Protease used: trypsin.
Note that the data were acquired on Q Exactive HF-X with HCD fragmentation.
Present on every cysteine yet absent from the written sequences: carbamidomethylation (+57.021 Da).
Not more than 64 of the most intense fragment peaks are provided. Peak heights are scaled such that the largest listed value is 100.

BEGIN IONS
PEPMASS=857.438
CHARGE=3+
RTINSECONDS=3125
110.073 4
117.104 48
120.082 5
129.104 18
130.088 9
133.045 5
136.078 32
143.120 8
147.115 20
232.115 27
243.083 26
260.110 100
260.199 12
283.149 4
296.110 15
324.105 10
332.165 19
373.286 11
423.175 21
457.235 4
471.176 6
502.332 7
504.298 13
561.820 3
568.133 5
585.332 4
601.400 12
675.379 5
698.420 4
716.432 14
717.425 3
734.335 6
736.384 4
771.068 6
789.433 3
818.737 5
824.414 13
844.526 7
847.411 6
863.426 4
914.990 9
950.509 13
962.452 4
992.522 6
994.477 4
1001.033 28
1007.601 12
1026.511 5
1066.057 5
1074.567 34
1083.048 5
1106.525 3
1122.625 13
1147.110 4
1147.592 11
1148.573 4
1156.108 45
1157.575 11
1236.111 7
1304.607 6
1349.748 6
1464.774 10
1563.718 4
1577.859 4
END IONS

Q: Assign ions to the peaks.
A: 147.115 = y1; 260.199 = y2; 373.286 = y3; 502.332 = y4; 601.400 = y5; 716.432 = y6; 844.526 = y7; 1007.601 = y8; 504.298 = y8^2+; 1122.625 = y9; 561.820 = y9^2+; 1349.748 = y11; 675.379 = y11^2+; 1464.774 = y12; 1577.859 = y13; 789.433 = y13^2+; 914.990 = y15^2+; 950.509 = y16^2+; 1001.033 = y17^2+; 1074.567 = y18^2+; 1156.108 = y19^2+; 771.068 = y19^3+; 1236.111 = y20^2+; 824.414 = y20^3+; 260.110 = b2; 423.175 = b3; 1106.525 = b9; 1563.718 = b13; 129.104 = y1-H2O; 130.088 = y1-NH3; 698.420 = y6-H2O; 992.522 = y17-NH3^2+; 1066.057 = y18-NH3^2+; 1147.592 = y19-NH3^2+; 232.115 = a2; 296.110 = CY-CO internal; 324.105 = CY internal; 457.235 = DVEL internal; 471.176 = CYF internal; 110.073 = Imm-H; 120.082 = Imm-F; 133.045 = Imm-C(cam); 136.078 = Imm-Y

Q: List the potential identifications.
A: VCYFTANHIDNIDYKDVELLK
ID confidence: very high, 99%